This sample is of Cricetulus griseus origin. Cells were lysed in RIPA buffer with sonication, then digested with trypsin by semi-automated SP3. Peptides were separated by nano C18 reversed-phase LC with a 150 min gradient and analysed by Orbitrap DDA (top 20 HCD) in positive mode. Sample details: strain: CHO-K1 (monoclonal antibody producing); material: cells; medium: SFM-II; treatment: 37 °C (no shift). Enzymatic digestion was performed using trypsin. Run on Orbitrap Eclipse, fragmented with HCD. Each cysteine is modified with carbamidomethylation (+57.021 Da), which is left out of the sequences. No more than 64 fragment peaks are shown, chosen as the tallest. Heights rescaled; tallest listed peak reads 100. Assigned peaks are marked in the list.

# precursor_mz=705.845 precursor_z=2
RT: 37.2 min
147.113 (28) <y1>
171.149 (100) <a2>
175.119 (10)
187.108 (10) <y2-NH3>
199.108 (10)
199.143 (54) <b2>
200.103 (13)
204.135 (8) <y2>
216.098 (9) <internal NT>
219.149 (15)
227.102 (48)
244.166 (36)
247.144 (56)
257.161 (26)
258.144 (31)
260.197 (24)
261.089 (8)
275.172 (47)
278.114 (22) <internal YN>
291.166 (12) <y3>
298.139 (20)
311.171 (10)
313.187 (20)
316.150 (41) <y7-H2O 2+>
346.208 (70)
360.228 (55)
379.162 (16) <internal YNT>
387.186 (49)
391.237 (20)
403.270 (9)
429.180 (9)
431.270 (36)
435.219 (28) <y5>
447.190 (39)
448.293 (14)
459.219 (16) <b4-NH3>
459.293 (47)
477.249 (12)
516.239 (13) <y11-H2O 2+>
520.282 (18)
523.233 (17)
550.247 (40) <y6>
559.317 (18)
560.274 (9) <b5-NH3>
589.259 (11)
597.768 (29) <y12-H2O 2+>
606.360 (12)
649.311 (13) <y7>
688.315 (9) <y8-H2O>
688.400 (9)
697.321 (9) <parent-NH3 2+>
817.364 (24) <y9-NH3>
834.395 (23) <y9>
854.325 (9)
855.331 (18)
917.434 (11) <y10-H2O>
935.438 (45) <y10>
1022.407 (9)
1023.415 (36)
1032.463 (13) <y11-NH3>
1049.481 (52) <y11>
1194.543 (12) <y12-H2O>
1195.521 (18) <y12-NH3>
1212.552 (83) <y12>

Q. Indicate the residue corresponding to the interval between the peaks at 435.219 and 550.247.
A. The gap amounts to 115.028; the matching residue is aspartate (D) at residue mass 115.027.

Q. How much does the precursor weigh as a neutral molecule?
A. The calculation (m/z − 1.00728) × 2 returns 1409.675 Da.

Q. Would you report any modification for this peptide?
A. The answer is no.

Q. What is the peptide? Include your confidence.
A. VVYNTQGVDGSSGK, probability 0.99

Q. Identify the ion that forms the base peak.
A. The ion a2 gives the peak at m/z 171.149; it corresponds to the first 2 residues (VV), charge 1+, minus CO.